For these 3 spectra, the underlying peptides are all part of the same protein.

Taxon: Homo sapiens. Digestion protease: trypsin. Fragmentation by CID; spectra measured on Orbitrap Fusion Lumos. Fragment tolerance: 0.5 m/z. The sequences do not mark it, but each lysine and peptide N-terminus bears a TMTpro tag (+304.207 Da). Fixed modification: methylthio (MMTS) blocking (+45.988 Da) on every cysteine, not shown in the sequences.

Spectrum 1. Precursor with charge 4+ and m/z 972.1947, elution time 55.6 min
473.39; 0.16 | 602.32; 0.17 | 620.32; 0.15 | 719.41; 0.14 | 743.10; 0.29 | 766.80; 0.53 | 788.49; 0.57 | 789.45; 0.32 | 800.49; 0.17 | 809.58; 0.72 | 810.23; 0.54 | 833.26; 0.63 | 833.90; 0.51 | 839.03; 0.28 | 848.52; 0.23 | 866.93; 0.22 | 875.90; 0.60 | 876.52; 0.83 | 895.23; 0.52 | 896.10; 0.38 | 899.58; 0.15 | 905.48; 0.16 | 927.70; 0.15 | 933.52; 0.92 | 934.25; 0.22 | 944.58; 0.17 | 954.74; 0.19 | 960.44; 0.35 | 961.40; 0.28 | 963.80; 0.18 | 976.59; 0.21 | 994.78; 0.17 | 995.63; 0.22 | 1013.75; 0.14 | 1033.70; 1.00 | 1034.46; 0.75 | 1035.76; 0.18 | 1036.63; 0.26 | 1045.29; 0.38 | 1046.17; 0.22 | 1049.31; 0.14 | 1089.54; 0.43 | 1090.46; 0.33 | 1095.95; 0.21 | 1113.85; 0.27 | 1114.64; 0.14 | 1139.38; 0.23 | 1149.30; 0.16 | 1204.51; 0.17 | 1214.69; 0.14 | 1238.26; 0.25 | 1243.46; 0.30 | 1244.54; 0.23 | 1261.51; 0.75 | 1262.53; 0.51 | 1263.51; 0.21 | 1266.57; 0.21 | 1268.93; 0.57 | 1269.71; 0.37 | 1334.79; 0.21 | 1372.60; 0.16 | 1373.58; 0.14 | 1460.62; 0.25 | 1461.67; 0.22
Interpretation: GEEVEGAGWMPGREPTTHAEAQGDEGDGEEGLQR (confidence 0.99)
What each peak is: y4 (473.39); y7 (788.49); y9 (960.44); y10 (1089.54); y11 (1204.51); y12 (1261.51); y14 (1460.62); y17(2+) (899.58); y20(2+) (1049.31); y24(2+) (1268.93); y29(3+) (1013.75); b3 (620.32); b4 (719.41); b5 (848.52); b6 (905.48); b7 (976.59); b17(2+) (1045.29); b19(2+) (1149.30); b19(3+) (766.80); b20(3+) (809.58); b21(3+) (833.26); b22(3+) (875.90); b24(3+) (933.52); b33(3+) (1238.26); y13-NH3 (1372.60); y5 or b3-H2O (602.32); y21(3+) or b18(3+) (743.10); b16(2+) or y28(3+) (994.78); b8 or b27(3+) (1033.70); b18(2+) or y21(2+) (1113.85); y7 13C (789.45); y10 13C (1090.46); y12 13C (1262.53); y13-NH3 13C (1373.58); y14 13C (1461.67)

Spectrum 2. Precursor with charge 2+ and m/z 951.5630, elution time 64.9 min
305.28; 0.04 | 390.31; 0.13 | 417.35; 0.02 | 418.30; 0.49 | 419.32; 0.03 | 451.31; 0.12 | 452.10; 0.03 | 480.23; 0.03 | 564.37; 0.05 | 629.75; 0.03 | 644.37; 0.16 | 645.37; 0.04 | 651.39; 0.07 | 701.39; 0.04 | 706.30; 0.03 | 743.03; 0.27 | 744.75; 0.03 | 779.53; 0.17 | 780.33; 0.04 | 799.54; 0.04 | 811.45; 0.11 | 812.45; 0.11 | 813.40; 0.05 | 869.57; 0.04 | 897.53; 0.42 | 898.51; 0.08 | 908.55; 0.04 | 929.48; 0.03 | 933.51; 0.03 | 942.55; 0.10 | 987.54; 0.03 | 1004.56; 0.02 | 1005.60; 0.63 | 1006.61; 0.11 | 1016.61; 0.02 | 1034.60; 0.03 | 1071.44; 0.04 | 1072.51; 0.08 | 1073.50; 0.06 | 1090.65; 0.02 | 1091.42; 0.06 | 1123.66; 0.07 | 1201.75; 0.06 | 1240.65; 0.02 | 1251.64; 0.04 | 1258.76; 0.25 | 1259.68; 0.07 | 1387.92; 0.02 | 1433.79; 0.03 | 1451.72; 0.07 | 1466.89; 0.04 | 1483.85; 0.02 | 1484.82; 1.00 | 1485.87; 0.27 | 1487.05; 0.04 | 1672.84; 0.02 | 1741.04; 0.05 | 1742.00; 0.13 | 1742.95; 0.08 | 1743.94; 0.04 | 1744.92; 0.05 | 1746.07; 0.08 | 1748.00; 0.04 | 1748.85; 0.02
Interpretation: LPEGPVPEGASLK (confidence 0.99)
What each peak is: y1 (451.31); y2 (564.37); y3 (651.39); y5 (779.53); y6 (908.55); y7 (1005.60); y9 (1201.75); y10 (1258.76); y11 (1387.92); y12 (1484.82); y12(2+) (743.03); b1 (418.30); b3 (644.37); b4 (701.39); b6 (897.53); b8 (1123.66); b10 (1251.64); b12 (1451.72); y7-H2O (987.54); y10-H2O (1240.65); y12-H2O (1466.89); b12-H2O (1433.79); a1 (390.31); a6 (869.57); precursor-H2O(2+) (942.55); b1 13C (419.32); b3 13C (645.37); y5 13C (780.33); b6 13C (898.51); y7 13C (1006.61); y10 13C (1259.68); y12 13C (1485.87)

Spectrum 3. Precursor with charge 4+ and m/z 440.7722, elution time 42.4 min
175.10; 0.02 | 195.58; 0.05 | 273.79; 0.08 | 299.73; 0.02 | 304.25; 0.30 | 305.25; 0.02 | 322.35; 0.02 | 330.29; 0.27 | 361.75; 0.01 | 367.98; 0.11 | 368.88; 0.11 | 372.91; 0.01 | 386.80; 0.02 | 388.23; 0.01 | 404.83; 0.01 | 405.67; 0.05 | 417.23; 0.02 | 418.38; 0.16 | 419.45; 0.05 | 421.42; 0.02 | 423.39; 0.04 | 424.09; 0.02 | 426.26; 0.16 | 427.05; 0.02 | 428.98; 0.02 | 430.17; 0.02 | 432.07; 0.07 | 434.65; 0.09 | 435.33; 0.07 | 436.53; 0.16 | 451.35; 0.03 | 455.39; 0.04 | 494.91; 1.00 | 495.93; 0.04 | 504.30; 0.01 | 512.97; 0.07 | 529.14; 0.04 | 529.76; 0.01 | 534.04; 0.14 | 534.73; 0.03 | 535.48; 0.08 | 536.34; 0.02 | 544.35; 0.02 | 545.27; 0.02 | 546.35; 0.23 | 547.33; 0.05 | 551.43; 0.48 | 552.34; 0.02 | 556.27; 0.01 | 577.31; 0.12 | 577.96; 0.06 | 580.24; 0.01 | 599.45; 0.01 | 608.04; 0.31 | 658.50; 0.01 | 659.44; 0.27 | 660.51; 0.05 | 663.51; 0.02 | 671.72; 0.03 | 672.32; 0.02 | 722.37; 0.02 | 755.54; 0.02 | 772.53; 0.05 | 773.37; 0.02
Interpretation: IQLIHDEKR (confidence 0.99)
What each peak is: y2(2+) (304.25); y4(2+) (426.26); y5(2+) (494.91); y6(2+) (551.43); y6(3+) (367.98); y7(2+) (608.04); b1 (418.38); b2 (546.35); b2(2+) (273.79); b3 (659.44); b4 (772.53); b5(2+) (455.39); b6(2+) (512.97); b7(2+) (577.31); y5(3+) or b3(2+) (330.29); precursor-H2O(4+) (436.53); b1 13C (419.45); b2 13C (547.33); b3 13C (660.51); b4 13C (773.37)

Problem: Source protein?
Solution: Protein AHNAK2 (AHNAK2, Q8IVF2).